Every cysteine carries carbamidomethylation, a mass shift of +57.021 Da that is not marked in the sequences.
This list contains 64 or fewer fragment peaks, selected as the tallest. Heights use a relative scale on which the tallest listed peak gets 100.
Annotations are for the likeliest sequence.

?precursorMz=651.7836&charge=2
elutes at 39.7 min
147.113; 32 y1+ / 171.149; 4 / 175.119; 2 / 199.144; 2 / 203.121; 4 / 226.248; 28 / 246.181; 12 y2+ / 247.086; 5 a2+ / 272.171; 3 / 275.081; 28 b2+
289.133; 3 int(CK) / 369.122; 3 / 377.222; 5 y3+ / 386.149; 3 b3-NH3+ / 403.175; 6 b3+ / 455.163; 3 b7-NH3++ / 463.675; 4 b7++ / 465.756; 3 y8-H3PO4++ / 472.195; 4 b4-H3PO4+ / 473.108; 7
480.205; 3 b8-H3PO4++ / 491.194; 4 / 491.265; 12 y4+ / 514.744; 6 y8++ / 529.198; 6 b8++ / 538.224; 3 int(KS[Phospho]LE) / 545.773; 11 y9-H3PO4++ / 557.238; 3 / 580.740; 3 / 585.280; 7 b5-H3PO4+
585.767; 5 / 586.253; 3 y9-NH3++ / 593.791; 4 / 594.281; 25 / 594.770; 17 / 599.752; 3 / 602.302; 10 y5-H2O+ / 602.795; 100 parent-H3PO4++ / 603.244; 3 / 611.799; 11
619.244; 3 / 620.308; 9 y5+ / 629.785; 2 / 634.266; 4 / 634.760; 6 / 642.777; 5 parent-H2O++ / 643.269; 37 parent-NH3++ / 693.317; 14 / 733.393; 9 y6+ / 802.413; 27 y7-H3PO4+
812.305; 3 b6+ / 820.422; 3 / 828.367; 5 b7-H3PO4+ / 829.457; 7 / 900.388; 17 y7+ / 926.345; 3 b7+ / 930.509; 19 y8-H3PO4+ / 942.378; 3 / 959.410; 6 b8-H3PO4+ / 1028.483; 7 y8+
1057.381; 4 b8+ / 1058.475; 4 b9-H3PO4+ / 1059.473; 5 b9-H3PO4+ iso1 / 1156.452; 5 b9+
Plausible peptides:
- NCKS[Phospho]LENMVK (confidence 0.99)
Molecular formula: C49H88N15O20PS2
Monoisotopic mass: 1301.5509 Da
Precursor error: +1.3 ppm
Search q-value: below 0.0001
Protein match: Protein DJ-1 homolog A (DJ1A, Q9FPF0)
Position in protein: 85-94
Protein's organism: Arabidopsis thaliana
Precursor neutral mass: 1301.553 Da

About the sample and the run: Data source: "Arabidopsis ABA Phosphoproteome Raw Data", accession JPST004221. The sample material stems from Arabidopsis thaliana. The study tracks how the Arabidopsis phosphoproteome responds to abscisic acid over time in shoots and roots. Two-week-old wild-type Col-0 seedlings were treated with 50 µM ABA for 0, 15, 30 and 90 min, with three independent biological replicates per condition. Conditions of this sample: strain: Col-0; genotype: wild type; material: root; treatment: abscisic acid (ABA); dose: 50 µM; time: 0 min; extract: phosphopeptide enrichment (HAMMOC). Enzymatic digestion was performed using trypsin. Fragmentation: HCD; instrument: Q Exactive.